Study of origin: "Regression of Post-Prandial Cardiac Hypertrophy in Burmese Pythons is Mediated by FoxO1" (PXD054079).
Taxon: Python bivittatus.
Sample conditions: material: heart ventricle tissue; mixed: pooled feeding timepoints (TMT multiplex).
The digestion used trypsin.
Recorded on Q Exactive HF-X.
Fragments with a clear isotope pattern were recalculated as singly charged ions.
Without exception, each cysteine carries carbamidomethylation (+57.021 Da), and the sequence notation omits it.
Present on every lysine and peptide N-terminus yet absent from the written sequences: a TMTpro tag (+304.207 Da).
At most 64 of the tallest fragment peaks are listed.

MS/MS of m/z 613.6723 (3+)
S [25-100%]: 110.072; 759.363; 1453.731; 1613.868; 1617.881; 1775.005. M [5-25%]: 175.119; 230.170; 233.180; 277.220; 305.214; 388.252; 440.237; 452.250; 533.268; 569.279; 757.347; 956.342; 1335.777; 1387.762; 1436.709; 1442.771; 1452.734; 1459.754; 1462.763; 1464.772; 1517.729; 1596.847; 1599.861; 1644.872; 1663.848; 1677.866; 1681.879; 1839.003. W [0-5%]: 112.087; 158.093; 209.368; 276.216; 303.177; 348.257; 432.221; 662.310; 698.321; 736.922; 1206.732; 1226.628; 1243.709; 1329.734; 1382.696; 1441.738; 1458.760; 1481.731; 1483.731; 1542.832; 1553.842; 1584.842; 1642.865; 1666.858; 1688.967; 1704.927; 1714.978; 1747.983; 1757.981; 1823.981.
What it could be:
* M[+15.9949]GSLKEEHQR | probable, 90%
Modified residues: oxidation on M1 | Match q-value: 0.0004 | Source protein: Sarcolemmal membrane-associated protein (SLMAP, A0A9F2QB94) | Location: 740-749 | Organism: Python bivittatus | Stretches of unproven order: G2-S3, L4-K5
Marked peaks:
imm H 110.072
y1 175.119
precursor 1839.003
y9 1387.762
y3 440.237
y4 569.279
b7-CH4SO 1335.777
b1 452.250
whole tag 305.214
b6-CH4SO 1206.732
y2 303.177
y7 1243.709
imm R-NH3 112.087
y1-NH3 158.093
y5 698.321